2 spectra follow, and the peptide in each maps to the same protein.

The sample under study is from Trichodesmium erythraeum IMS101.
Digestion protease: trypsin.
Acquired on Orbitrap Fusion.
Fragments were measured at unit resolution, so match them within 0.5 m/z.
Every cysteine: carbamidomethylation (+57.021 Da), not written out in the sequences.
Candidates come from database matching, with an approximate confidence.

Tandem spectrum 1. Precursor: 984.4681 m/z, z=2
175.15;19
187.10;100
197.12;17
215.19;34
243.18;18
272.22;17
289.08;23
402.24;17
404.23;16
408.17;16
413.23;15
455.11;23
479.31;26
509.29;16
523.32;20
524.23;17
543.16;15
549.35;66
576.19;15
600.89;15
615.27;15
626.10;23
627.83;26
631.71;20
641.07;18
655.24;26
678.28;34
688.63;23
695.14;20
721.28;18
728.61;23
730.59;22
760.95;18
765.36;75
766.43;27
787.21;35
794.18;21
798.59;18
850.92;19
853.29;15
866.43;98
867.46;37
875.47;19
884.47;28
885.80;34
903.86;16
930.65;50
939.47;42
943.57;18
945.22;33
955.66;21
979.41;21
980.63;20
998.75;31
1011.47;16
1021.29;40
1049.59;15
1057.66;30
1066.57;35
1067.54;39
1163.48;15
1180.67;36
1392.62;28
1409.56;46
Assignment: TIESQDNNSLTSEFINR (99%)
Labelled peaks:
ion	m/z
y1	175.15
y2	289.08
y3	402.24
y4	549.35
y5	678.28
y6	765.36
y7	866.43
y8	979.41
y9	1066.57
y10	1180.67
y12	1409.56
b2	215.19
y2-NH3	272.22
y12-NH3	1392.62
b2-H2O	197.12
b4-H2O	413.23
b8-H2O	884.47
a2	187.10
y6 13C	766.43
y7 13C	867.46

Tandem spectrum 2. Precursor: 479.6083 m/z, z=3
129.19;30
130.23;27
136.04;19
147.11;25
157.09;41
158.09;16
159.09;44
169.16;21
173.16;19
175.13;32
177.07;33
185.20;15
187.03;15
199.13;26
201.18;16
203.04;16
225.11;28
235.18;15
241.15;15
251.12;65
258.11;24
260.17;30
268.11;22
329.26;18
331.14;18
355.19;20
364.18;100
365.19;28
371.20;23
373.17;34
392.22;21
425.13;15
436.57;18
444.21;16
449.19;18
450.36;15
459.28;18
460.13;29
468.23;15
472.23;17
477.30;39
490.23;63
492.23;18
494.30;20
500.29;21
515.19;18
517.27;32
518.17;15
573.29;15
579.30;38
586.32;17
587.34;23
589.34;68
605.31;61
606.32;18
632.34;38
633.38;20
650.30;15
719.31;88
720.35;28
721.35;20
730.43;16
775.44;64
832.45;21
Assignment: IHLLQLSDQELK (99%)
Labelled peaks:
ion	m/z
y1	147.11
y2	260.17
y4	517.27
y5	632.34
y6	719.31
y7	832.45
b2	251.12
b3	364.18
b4	477.30
b5	605.31
b10(2+)	589.34
y3-H2O	371.20
y4-NH3	500.29
b4-H2O	459.28
b5-H2O	587.34
b3 13C	365.19
y4 13C	518.17
b5 13C	606.32
y5 13C	633.38
y6 13C	720.35

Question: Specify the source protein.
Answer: Methyltransferase type 11 (Tery_3753, Q10Y69).